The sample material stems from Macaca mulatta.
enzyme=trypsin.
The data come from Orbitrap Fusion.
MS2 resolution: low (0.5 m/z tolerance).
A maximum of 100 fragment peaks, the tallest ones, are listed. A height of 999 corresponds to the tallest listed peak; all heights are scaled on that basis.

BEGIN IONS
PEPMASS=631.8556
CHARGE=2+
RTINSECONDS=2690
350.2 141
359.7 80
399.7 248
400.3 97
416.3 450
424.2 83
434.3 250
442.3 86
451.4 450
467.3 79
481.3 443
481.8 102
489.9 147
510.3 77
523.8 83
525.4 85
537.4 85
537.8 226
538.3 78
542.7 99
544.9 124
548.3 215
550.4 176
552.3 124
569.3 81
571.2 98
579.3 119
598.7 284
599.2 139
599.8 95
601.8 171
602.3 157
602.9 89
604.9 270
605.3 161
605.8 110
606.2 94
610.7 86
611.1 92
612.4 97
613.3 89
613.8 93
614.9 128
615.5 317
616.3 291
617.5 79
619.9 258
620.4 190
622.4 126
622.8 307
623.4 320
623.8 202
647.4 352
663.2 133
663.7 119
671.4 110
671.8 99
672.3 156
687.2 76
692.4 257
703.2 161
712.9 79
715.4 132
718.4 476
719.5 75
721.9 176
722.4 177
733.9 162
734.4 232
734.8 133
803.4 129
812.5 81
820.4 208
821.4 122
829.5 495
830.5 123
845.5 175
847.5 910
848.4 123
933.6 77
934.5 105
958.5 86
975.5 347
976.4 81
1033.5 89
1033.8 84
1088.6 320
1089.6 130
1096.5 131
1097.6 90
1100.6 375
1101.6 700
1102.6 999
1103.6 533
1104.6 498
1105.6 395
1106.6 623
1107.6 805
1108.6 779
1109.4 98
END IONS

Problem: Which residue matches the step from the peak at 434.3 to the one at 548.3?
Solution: The gap comes to 114.0. The residue that fits is asparagine (N), residue mass 114.0.

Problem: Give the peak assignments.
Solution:
416.3: y3
715.4: y6
829.5: y7
434.3: b1
548.3: b2
647.4: b3
718.4: b4
847.5: b5
975.5: b6
1088.6: b7
812.5: y7-NH3
958.5: b6-NH3
622.8: precursor-H2O²⁺
719.5: b4+i
848.4: b5+i
976.4: b6+i
1089.6: b7+i

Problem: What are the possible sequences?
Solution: (tmtpro)-ENVAEQLR
Assignment confidence: confident, 99%
Competing matches: n/a

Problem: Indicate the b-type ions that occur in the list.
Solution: b1, b2, b3, b4, b5, b6 and b7.

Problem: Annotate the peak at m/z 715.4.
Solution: You are looking at y6 at m/z 715.4, which corresponds to the last 6 residues (VAEQLR), charge 1+.